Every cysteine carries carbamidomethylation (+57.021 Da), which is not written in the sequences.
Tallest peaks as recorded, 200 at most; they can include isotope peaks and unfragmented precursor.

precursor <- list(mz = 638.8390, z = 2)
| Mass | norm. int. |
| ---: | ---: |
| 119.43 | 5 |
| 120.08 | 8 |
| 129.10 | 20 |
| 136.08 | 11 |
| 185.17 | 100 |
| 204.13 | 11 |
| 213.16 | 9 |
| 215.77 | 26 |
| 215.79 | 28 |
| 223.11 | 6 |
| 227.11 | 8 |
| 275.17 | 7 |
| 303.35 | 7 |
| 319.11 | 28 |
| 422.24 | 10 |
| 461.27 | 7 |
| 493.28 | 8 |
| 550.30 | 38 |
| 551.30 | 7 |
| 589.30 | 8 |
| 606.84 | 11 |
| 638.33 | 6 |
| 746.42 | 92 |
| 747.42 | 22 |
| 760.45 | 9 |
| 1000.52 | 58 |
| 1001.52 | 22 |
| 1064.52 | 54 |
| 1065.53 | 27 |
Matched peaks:
a(2)	185.17
y(8)	746.42
y(12)-CH4SO	1000.52
y(12)	1064.52
y(6)	550.30
internal GGGM(ox)	319.11
y(12) iso1	1065.53
y(12)-CH4SO iso1	1001.52
y(8) iso1	747.42
y(1)-H2O	129.10
p-CH4SO 2+	606.84
y(2)	204.13
y(4)	422.24
b(2)	213.16
y(5)	493.28
y(13) 2+	589.30
imm F	120.08
y(6) iso1	551.30
y(3)	275.17
Top hit: VIGGGM(ox)PVGAFAGK
Confidence: 0.99
Modified residues: oxidation on M6
From protein: Glutamate-1-semialdehyde 2,1-aminomutase (hemL, B9LA83)
Residues: 260-273
Neutral mass: 1275.663 Da

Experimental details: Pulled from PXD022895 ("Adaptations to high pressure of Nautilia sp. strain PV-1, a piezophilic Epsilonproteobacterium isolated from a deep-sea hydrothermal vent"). Source species: Nautilia sp. PV-1. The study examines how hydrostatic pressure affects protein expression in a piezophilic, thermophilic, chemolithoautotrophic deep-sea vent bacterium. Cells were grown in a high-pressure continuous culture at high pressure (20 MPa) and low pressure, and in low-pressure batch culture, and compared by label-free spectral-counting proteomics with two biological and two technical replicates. The sample: strain: PV-1; material: cells; genome: NZ_CP026530. The peptides result from digestion with trypsin. For these measurements the instrument was Q Exactive HF.